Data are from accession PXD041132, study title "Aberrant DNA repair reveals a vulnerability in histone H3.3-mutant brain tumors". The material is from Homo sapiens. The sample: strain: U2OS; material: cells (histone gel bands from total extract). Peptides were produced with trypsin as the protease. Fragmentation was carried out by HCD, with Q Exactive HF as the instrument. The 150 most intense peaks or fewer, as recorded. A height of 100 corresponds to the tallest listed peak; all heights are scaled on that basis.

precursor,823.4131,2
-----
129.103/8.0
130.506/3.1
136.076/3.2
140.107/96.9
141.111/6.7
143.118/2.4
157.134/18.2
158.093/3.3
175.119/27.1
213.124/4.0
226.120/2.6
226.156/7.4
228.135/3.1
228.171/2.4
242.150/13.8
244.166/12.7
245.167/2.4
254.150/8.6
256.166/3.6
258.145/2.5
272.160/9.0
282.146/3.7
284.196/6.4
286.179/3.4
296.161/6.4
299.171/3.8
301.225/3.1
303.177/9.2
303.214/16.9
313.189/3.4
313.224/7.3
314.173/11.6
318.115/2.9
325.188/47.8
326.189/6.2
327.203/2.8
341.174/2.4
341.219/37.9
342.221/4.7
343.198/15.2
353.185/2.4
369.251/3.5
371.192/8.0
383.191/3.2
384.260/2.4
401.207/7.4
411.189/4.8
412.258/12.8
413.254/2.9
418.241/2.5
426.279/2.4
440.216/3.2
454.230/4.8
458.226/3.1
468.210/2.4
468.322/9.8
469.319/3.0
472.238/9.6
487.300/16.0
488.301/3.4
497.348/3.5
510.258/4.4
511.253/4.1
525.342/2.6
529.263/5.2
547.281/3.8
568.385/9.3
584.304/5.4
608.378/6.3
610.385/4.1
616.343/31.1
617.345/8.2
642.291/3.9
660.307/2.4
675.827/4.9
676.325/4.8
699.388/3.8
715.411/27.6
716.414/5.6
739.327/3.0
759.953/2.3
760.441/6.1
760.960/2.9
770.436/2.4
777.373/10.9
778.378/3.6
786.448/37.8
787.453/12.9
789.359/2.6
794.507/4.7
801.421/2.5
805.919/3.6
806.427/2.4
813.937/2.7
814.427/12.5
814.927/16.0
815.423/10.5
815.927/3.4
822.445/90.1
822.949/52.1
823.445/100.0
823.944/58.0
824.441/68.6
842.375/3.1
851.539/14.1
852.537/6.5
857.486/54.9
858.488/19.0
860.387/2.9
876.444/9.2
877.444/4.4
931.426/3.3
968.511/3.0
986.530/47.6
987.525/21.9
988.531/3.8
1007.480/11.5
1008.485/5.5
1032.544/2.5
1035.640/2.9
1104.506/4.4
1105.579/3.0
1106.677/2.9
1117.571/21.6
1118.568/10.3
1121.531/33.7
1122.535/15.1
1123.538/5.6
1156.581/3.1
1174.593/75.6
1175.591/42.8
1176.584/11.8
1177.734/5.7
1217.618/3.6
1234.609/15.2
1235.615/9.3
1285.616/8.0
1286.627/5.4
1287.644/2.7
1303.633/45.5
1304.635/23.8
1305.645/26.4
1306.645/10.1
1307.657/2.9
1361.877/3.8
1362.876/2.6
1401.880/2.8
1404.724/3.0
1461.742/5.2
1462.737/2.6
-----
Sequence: ASK[Propionyl]EGMEAAVEK[Propionyl]QR (confidence 0.90)
Mods: propionylation on K3 and propionylation on K12
Formula: C68H116N20O25S
Precursor error: -1.5 ppm
Bonds covered: 11 of 13
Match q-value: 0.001
Source protein: 5'-3' exoribonuclease 2 (XRN2, Q9H0D6)
Position in protein: 121-134
Measured neutral mass: 1644.812 Da
Residues whose order the peaks leave open: A1-K3
Matched peaks:
y(1) 175.119
y(2) 303.177
y(3) 487.300
y(4) 616.343
y(5) 715.411
y(6) 786.448
y(7) 857.486
y(8) 986.530
y(9) 1117.571
y(10) 1174.593
y(11) 1303.633
b(3) 343.198
b(4) 472.238
b(5) 529.263
b(6) 660.307
b(8) 860.387
b(9) 931.426
y(1)-NH3 158.093
y(8)-H2O 968.511
y(10)-H2O 1156.581
y(11)-H2O 1285.616
b(3)-H2O 325.188
b(4)-H2O 454.230
b(5)-H2O 511.253
b(6)-H2O 642.291
b(8)-H2O 842.375
internal AAV 242.150
internal SK[Propionyl]-CO 244.166
internal SK[Propionyl]-H2O 254.150
internal SK[Propionyl] 272.160
internal K[Propionyl]E-CO 286.179
internal K[Propionyl]E-H2O 296.161
internal K[Propionyl]Q 313.189
internal K[Propionyl]E 314.173
internal EGM 318.115
internal K[Propionyl]EG-H2O 353.185
internal K[Propionyl]EG 371.192
internal SK[Propionyl]E-H2O 383.191
internal SK[Propionyl]E 401.207
internal SK[Propionyl]EG 458.226
internal SK[Propionyl]-CO isotope 245.167
b(3)-H2O isotope 326.189
y(3) isotope 488.301
y(4) isotope 617.345
y(5) isotope 716.414
y(6) isotope 787.453
y(7) isotope 858.488
y(8) isotope 987.525
y(8) 2nd isotope 988.531
y(9) isotope 1118.568
y(10) isotope 1175.591
y(10) 2nd isotope 1176.584
y(11)-H2O isotope 1286.627
y(11) isotope 1304.635
y(11) 2nd isotope 1305.645
y(11) 3rd isotope 1306.645